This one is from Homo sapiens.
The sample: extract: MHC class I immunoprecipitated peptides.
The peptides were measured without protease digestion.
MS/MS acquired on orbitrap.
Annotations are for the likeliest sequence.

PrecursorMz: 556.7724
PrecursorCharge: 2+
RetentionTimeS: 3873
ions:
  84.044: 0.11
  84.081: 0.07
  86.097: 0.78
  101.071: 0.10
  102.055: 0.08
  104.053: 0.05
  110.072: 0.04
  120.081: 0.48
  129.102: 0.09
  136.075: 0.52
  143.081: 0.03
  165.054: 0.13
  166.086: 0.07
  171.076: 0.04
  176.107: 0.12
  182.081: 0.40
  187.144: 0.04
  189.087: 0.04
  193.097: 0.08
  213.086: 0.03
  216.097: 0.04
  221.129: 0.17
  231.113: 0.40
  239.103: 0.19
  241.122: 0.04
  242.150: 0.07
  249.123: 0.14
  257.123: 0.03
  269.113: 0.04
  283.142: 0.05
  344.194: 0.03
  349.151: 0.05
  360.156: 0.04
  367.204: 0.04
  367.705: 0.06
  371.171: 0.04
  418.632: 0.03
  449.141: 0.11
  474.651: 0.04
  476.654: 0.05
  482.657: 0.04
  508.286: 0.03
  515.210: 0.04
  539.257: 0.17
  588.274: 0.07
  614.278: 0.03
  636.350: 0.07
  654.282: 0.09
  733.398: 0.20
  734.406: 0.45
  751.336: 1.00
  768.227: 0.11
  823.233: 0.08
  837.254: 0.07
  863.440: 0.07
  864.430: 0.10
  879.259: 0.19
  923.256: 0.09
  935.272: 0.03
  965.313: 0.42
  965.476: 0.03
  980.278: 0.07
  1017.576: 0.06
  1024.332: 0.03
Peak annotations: {"182.081": "y1+ +Y", "539.257": "y4+ +NSR", "654.282": "y5+ +D", "751.336": "y6+ +P", "965.476": "y8+ +TI", "249.123": "b2+ +FT", "231.113": "b2-H2O+", "344.194": "b3-H2O+", "221.129": "a2+", "213.086": "PD internal", "86.097": "Imm-L/I", "120.081": "Imm-F", "136.075": "Imm-Y"}
Best candidate: FTIPDNSRY
Conf.: very high, 99%
Modifications: none
Molecular formula: C50H73N13O16
Calculated monoisotopic mass: 1111.5298 Da
Intensity explained: 50%
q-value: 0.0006